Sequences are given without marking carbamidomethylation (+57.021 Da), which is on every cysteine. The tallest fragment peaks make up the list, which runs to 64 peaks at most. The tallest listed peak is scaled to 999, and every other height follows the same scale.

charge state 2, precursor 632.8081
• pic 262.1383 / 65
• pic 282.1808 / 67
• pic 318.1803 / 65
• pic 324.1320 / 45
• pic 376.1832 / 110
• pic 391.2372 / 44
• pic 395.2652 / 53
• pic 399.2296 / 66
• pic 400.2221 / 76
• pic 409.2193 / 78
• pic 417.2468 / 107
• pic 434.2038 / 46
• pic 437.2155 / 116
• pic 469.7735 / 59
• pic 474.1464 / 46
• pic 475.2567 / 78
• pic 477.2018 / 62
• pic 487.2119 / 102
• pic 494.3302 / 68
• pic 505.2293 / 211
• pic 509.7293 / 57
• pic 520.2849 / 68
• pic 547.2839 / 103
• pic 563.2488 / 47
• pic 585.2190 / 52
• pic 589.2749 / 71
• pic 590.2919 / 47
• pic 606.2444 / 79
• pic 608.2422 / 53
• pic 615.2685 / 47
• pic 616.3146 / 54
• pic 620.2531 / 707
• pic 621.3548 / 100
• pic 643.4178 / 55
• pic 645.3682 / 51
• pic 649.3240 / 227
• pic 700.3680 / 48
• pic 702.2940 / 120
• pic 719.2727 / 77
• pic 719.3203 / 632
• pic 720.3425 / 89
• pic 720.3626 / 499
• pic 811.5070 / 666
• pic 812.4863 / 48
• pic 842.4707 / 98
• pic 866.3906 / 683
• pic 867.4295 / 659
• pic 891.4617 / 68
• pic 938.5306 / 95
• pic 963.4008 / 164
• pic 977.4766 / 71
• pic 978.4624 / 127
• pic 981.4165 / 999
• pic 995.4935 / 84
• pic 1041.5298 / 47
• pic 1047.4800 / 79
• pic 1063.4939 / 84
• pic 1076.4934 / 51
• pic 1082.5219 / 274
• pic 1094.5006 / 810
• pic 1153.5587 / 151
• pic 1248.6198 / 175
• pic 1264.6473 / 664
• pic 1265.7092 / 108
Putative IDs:
1) AVLDFVDENDK: 99%
Modifications: none | Chemical formula: C55H85N13O21 | Precursor mass error: +2.6 ppm | Backbone bonds with an ion: 8 of 10 | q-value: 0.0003 | Observed mass: 1263.602 Da
Labelled peaks:
• pic 262.1383 / 65 "y2"
• pic 282.1808 / 67 "?"
• pic 318.1803 / 65 "?"
• pic 324.1320 / 45 "?"
• pic 376.1832 / 110 "y3"
• pic 391.2372 / 44 "?"
• pic 395.2652 / 53 "?"
• pic 399.2296 / 66 "?"
• pic 400.2221 / 76 "?"
• pic 409.2193 / 78 "?"
• pic 417.2468 / 107 "?"
• pic 434.2038 / 46 "?"
• pic 437.2155 / 116 "?"
• pic 469.7735 / 59 "?"
• pic 474.1464 / 46 "int DEND"
• pic 475.2567 / 78 "int VLDF"
• pic 477.2018 / 62 "int DFVD"
• pic 487.2119 / 102 "y4-H2O"
• pic 494.3302 / 68 "?"
• pic 505.2293 / 211 "y4"
• pic 509.7293 / 57 "?"
• pic 520.2849 / 68 "?"
• pic 547.2839 / 103 "?"
• pic 563.2488 / 47 "?"
• pic 585.2190 / 52 "?"
• pic 589.2749 / 71 "?"
• pic 590.2919 / 47 "?"
• pic 606.2444 / 79 "?"
• pic 608.2422 / 53 "?"
• pic 615.2685 / 47 "?"
• pic 616.3146 / 54 "?"
• pic 620.2531 / 707 "y5"
• pic 621.3548 / 100 "?"
• pic 643.4178 / 55 "?"
• pic 645.3682 / 51 "b6"
• pic 649.3240 / 227 "?"
• pic 700.3680 / 48 "?"
• pic 702.2940 / 120 "y6-NH3"
• pic 719.2727 / 77 "?"
• pic 719.3203 / 632 "y6"
• pic 720.3425 / 89 "?"
• pic 720.3626 / 499 "?"
• pic 811.5070 / 666 "?"
• pic 812.4863 / 48 "?"
• pic 842.4707 / 98 "?"
• pic 866.3906 / 683 "y7"
• pic 867.4295 / 659 "?"
• pic 891.4617 / 68 "?"
• pic 938.5306 / 95 "?"
• pic 963.4008 / 164 "y8-H2O"
• pic 977.4766 / 71 "?"
• pic 978.4624 / 127 "?"
• pic 981.4165 / 999 "y8"
• pic 995.4935 / 84 "?"
• pic 1041.5298 / 47 "?"
• pic 1047.4800 / 79 "?"
• pic 1063.4939 / 84 "?"
• pic 1076.4934 / 51 "y9-H2O"
• pic 1082.5219 / 274 "?"
• pic 1094.5006 / 810 "y9"
• pic 1153.5587 / 151 "?"
• pic 1248.6198 / 175 "?"
• pic 1264.6473 / 664 "?"
• pic 1265.7092 / 108 "?"

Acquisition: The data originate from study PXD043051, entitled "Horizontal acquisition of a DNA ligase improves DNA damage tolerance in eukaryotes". Sample origin: Adineta vaga. Sample details: material: whole animal soluble protein extract. The proteins underwent trypsin digestion. The peptides were measured on timsTOF Pro.